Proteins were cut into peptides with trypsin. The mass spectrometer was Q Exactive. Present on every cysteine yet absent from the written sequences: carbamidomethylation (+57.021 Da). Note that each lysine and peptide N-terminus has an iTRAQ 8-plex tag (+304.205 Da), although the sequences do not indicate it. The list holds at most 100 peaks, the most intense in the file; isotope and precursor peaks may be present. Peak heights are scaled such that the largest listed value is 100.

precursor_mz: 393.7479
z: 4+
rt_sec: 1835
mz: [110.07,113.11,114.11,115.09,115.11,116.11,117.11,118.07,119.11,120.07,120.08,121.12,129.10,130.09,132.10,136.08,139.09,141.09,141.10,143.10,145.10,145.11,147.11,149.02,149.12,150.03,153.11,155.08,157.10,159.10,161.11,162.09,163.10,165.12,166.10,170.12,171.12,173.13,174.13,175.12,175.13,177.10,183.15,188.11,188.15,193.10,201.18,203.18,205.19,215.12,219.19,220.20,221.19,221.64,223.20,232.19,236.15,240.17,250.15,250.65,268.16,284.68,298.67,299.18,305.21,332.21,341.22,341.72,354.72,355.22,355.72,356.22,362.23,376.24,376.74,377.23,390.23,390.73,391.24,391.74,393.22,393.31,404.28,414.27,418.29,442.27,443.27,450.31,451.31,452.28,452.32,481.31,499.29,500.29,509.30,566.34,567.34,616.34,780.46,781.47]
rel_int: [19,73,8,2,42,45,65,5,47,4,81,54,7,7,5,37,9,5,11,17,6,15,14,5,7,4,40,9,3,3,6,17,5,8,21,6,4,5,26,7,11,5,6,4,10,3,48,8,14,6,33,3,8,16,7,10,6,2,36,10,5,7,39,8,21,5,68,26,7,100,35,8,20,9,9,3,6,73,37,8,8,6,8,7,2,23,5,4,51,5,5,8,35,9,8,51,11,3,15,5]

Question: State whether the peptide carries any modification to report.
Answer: The answer is no.

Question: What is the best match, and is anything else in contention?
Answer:
* HGPLALIDK (almost certain)

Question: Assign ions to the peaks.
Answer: 355.22 -> b4^2, 390.73 -> b5^2, 113.11 -> reporter, 117.11 -> reporter, 121.12 -> reporter, 451.31 -> y1, 119.11 -> reporter, 116.11 -> reporter, 115.11 -> reporter, 298.67 -> b3^2, 391.24 -> b5^2 isotope, 250.15 -> b2^2, 499.29 -> b2, 355.72 -> b4^2 isotope, 442.27 -> b1, 305.21 -> cleaved tag, 110.07 -> immonium H, 221.64 -> b1^2, 780.46 -> b5, 250.65 -> b2^2 isotope, 500.29 -> b2 isotope, 299.18 -> b3^2 isotope, 391.74 -> b5^2 2nd isotope, 114.11 -> reporter, 356.22 -> b4^2 2nd isotope, 414.27 -> a1, 443.27 -> b1 isotope, 781.47 -> b5 isotope, 268.16 -> int. GPL

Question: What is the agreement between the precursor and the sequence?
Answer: The m/z should be 393.7487 in theory, so the error is -2.0 ppm.

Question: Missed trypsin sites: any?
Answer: No.

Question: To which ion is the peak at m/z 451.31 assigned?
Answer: The identity of the m/z 451.31 peak is y1: the last residue (K), charge 1+.